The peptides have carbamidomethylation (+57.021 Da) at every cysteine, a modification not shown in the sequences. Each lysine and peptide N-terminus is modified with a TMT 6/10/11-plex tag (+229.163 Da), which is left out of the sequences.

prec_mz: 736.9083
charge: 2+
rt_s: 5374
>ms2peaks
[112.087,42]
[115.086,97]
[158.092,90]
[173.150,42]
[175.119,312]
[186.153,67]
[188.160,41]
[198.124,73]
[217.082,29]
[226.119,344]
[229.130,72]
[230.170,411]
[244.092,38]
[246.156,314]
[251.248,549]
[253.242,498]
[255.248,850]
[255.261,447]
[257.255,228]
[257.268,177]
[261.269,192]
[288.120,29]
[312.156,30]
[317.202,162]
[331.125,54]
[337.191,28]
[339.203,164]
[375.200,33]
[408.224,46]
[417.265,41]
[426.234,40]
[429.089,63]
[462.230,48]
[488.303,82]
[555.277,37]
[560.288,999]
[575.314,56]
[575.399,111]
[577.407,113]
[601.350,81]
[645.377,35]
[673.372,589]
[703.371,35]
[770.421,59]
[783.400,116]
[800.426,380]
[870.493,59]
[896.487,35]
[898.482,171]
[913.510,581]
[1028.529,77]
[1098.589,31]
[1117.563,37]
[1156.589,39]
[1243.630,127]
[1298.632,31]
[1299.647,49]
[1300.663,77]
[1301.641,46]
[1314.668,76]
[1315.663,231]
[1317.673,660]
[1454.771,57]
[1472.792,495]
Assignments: {"175.12": "y1", "246.16": "y2", "375.20": "y3", "462.23": "y4", "575.31": "y5", "703.37": "y6", "800.43": "y7", "913.51": "y8", "1028.53": "y9", "1156.59": "y10", "317.20": "b1", "560.29": "b3", "673.37": "b4", "770.42": "b5", "898.48": "b6", "1098.59": "b8", "158.09": "y1-NH3", "229.13": "y2-NH3", "783.40": "y7-NH3", "896.49": "y8-NH3", "417.27": "a2", "645.38": "a4", "870.49": "a6", "1472.79": "p", "288.12": "SEA internal", "339.20": "LPQ internal", "426.23": "PQLS internal", "555.28": "PQLSE internal", "112.09": "imm(R-NH3)", "230.17": "tag ion"}
Best hit: SQDLPQLSEAR (prob. 90%)
Modified residues: only the fixed ones | Error: +12.7 ppm | Backbone bonds with an ion: 10 of 10 | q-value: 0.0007 | Protein match: Serine protease 59, putative (A0A3Q2FIF7) | Protein's organism: Cyprinodon variegatus | Residues the ladder does not order: none

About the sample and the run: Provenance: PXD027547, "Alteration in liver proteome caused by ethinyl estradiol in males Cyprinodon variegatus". The origin of the sample is Cyprinodon variegatus. Conditions of this sample: run type: fraction series; material: liver; sex: male; TMT mix: 5 ethinyl estradiol 100 ng/L pools and 5 solvent control (DMSO) pools; time: 7 days exposure. Cleavage enzyme: trypsin. Note that the instrument was LTQ Orbitrap Elite.